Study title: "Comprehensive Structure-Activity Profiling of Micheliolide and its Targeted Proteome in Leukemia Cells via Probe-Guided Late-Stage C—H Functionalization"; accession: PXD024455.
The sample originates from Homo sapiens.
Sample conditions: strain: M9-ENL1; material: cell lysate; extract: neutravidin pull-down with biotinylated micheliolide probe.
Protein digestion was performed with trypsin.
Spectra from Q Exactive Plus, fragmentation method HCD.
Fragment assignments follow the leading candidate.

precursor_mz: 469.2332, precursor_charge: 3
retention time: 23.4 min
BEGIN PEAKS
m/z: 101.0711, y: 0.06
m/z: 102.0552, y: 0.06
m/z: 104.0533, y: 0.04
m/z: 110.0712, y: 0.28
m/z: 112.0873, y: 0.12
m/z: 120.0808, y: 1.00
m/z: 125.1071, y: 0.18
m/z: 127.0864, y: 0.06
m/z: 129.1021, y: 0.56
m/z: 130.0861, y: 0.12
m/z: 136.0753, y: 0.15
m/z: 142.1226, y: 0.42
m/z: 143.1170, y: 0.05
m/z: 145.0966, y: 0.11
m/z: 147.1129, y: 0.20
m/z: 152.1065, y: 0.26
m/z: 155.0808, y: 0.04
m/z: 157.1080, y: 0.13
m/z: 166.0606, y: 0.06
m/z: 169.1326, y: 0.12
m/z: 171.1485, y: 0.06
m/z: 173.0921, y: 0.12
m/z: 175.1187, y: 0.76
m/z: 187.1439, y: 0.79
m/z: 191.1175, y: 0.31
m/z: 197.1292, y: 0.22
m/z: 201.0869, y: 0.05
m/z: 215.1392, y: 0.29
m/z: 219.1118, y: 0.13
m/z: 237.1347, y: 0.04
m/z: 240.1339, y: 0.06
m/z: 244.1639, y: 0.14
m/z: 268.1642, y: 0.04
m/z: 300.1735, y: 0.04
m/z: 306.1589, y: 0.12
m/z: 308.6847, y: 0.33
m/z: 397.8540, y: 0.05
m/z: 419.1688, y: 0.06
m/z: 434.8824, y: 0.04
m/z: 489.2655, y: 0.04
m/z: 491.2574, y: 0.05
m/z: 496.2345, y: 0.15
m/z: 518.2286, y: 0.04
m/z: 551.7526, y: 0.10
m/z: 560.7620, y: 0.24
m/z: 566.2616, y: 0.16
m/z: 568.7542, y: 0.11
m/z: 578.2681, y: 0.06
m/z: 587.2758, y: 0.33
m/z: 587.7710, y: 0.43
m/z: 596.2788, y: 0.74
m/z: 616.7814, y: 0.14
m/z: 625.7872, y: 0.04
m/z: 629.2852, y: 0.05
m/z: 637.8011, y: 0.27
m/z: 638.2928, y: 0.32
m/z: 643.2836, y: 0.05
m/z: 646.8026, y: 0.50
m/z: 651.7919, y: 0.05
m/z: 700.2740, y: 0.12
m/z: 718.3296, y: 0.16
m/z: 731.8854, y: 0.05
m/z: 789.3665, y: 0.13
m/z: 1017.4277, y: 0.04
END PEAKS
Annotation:
y1+ +R	175.1187
y3++ +RR	244.1639
y4++ +E	308.6847
y7++ +EMD	496.2345
y8++ +E	560.7620
y9++ +A	596.2788
y9+++	397.8540
y10++ +T	646.8026
b2+ +LT	215.1392
y1-H2O+	157.1080
y4-NH3++	300.1735
y8-H2O++	551.7526
y9-H2O++	587.2758
y9-NH3++	587.7710
y10-H2O++	637.8011
y10-NH3++	638.2928
b2-H2O+	197.1292
b3-H2O+	268.1642
a2+	187.1439
TA-CO internal	145.0966
TA-H2O internal	155.0808
TA internal	173.0921
AE internal	201.0869
imm(E)	102.0552
imm(M)	104.0533
imm(R-NH3)	112.0873
First choice: LTAEEMDERRR
Chance of being right: 99%
Also possible: none
PTMs: none
Error: -0.1 ppm
Share of listed intensity explained: 53%
Bond coverage: 7 of 10
Organism: Homo sapiens
Residues the ladder does not order: E5-D7